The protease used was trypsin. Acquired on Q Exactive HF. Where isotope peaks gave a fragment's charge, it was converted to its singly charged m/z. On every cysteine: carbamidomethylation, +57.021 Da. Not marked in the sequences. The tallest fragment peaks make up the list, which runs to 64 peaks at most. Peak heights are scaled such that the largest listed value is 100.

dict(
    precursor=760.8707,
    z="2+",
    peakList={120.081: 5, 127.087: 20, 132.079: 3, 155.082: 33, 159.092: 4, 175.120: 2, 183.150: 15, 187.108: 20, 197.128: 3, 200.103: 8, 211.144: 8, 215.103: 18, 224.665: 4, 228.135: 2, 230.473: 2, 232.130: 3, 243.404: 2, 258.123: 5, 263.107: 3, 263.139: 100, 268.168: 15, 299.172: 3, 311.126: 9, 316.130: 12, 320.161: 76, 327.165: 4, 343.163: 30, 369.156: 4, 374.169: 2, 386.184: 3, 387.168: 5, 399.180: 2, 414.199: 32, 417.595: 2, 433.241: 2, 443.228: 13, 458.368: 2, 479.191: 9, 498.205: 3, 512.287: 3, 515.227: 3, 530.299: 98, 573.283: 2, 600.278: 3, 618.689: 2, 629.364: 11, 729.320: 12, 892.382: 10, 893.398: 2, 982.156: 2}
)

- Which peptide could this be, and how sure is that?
  DVQAWEYVPLGPF, high

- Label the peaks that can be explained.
  263.139: y2 +PF
320.161: y3 +G
433.241: y4 +L
530.299: y5 +P
629.364: y6 +V
215.103: b2 +DV
343.163: b3 +Q
414.199: b4 +A
600.278: b5 +W
729.320: b6 +E
892.382: b7 +Y
187.108: a2
127.087: internal GP-CO
155.082: internal GP
183.150: internal PL-CO
197.128: internal VP
200.103: internal QA
211.144: internal PL
228.135: internal VQ
258.123: internal AW
268.168: internal PLG
299.172: internal VQA
316.130: internal WE
369.156: internal AWE-H2O
386.184: internal QAW
387.168: internal AWE
479.191: internal WEY
515.227: internal QAWE
120.081: imm(F)
159.092: imm(W)

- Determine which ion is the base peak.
  The ion y2 accounts for m/z 263.139: the last 2 residues (PF), charge 1+.